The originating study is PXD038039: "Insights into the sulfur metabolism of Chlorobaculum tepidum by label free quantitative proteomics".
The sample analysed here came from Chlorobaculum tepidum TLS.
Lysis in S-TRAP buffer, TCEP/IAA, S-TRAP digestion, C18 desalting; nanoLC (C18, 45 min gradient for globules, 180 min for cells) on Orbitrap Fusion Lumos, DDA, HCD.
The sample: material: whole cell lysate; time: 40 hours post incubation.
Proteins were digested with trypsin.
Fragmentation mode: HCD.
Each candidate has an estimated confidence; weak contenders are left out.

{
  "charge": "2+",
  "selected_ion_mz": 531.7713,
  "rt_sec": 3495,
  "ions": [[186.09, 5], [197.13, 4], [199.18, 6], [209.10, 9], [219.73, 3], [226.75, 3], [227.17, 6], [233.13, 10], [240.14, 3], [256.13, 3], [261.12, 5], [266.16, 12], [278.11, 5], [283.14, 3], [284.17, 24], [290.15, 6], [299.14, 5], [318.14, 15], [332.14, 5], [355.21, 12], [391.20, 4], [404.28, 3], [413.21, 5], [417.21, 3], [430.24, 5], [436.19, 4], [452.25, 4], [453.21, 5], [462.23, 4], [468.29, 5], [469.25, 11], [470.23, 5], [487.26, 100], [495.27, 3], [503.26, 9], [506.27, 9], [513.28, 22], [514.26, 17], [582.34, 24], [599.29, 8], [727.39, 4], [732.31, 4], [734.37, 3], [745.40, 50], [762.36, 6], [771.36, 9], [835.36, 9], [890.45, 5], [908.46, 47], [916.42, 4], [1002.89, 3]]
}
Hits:
#1 GPYYNLAHK - very high
Modified residues: none | Elemental formula: C50H71N13O13 | Precursor error: -1.3 ppm | Intensity explained: 40% | Backbone bonds with an ion: 8 of 8 | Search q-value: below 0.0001 | Source protein: DNA polymerase III, epsilon subunit (dnaQ, Q8KDK8) | Species: Chlorobaculum tepidum | Order taken from the database: none
Identified fragments:
y(2)-18: 266.16
y(2): 284.17
a(3): 290.15
b(3): 318.14
y(3): 355.21
internal YNL: 391.20
internal YNLA: 462.23
y(4): 468.29
y(8)(2+): 503.26
y(5): 582.34
y(6): 745.40
y(7): 908.46
b(8): 916.42